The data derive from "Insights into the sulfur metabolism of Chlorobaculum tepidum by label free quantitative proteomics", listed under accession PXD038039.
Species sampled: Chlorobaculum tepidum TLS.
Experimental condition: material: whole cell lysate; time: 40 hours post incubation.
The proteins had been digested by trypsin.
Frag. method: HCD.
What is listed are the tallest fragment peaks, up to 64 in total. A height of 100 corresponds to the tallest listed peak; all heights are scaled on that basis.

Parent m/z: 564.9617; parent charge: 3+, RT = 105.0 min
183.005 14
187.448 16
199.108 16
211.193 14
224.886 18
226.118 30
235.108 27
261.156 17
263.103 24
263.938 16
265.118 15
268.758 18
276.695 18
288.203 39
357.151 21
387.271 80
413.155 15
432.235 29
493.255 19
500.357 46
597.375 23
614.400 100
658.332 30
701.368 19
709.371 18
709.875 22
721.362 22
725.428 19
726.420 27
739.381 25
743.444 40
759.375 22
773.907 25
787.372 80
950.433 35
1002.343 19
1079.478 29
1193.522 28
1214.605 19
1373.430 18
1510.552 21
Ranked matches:
1. FQRPEEYENIVIR (99%)
Elemental formula: C76H117N21O23
Calculated monoisotopic mass: 1691.8631 Da
Precursor error: +0.1 ppm
Matched intensity: 59%
Bond coverage: 9 of 12
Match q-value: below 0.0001
Protein match: Multidrug resistance protein, AcrB/AcrD family (CT1287, Q8KCX0)
Protein's organism: Chlorobaculum tepidum
Fragment annotation: 614.400 = y5, 387.271 = y3, 787.372 = b6, 500.357 = y4, 743.444 = y6, 288.203 = y2, 950.433 = b7, 658.332 = b5, 432.235 = b3, 1079.478 = b8, 1193.522 = b9, 726.420 = y6-NH3, 597.375 = y5-NH3, 709.875 = y11²⁺ 13C, 759.375 = a6, 725.428 = y6-H2O, 709.371 = y11²⁺